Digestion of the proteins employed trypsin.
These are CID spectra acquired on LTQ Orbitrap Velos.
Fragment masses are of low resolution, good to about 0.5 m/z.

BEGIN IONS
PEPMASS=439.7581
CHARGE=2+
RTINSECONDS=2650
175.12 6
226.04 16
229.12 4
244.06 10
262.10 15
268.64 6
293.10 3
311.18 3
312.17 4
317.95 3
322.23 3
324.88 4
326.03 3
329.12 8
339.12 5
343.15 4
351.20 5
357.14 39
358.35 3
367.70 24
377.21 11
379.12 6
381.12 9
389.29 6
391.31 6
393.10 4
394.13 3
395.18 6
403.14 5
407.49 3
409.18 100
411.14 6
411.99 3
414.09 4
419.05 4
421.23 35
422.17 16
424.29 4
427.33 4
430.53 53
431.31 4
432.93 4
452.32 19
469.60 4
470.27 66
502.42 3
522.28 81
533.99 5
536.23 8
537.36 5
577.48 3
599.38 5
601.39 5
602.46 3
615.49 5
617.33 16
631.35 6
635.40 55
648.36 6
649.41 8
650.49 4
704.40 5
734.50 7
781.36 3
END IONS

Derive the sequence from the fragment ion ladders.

The precursor at m/z 439.7581, charge 2+, has a neutral mass of 877.502 Da.

With water plus a proton (19.018) as the starting point, the y ladder from the C-terminus reads:
y1 175.12: +156.10 = R
y2 262.10: +86.98 = S
y3 409.18: +147.08 = F
y4 522.28: +113.10 = L/I
y5 635.40: +113.12 = L/I
y6 734.50: +99.10 = V
Whole peptide (MH+) minus the last y ion: 144.01 = a gap, perhaps G + S

With a proton (1.007) as the starting point, the b ladder from the N-terminus reads:
b? 244.06: +243.05 = a gap, perhaps D + K/Q, or E + N, or G + W, or R + S
b? 357.14: +113.08 = L/I
b? 470.27: +113.13 = L/I
b? 617.33: +147.06 = F
b? 704.40: +87.07 = S
Final b -> MH+ less water: 156.10 = R

Putting the steps together: (144.01 Da)VLLFSR. This is not a full sequence. L stands for leucine or isoleucine, which have the same mass.

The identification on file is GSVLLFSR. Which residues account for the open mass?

Gap 144.01 -> GS (144.053)
Peptide mass: 877.502 Da (calculated).

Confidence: 0.99
Identified fragments:
m/z 409.18: y3
m/z 522.28: y4
m/z 470.27: b5
m/z 635.40: y5
m/z 430.53: p-H2O++
m/z 357.14: b4
m/z 367.70: y6++
m/z 452.32: b5-H2O
m/z 617.33: b6
m/z 226.04: b3-H2O
m/z 262.10: y2
m/z 244.06: b3
m/z 734.50: y6
m/z 175.12: y1
m/z 704.40: b7
m/z 599.38: b6-H2O
m/z 339.12: b4-H2O